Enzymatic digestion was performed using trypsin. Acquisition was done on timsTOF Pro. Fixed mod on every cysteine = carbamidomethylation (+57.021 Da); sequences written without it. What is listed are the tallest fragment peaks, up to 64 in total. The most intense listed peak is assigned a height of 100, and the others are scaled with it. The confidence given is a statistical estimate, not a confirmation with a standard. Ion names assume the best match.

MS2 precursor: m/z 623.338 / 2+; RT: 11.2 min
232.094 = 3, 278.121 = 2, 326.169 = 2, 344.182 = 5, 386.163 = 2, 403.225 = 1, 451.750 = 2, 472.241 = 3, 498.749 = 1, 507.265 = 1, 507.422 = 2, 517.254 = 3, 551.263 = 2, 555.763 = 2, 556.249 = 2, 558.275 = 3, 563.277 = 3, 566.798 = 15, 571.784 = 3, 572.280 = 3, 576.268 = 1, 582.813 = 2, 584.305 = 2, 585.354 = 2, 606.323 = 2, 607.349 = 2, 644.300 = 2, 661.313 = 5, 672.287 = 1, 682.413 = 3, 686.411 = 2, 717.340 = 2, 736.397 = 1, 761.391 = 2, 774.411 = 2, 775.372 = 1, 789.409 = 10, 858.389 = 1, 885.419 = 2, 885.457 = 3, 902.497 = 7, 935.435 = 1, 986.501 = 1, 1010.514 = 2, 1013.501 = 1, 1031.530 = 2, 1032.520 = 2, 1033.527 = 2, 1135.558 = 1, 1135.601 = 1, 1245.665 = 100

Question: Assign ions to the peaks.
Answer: y4 = 403.225; y6 +EE = 661.313; y7 +K = 789.409; y8 +I = 902.497; y8^2+ = 451.750; y9 +E = 1031.530; y10^2+ +T = 566.798; b3 +ITE = 344.182; b5 +IK = 585.354; y6-NH3 = 644.300; y8-NH3 = 885.457; y9-H2O^2+ = 507.265; y10-NH3^2+ = 558.275; b3-H2O = 326.169; b9-H2O = 1010.514; p = 1245.665; int ENAA = 386.163

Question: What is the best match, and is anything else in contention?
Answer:
1) ITEIKEENAAK [99%]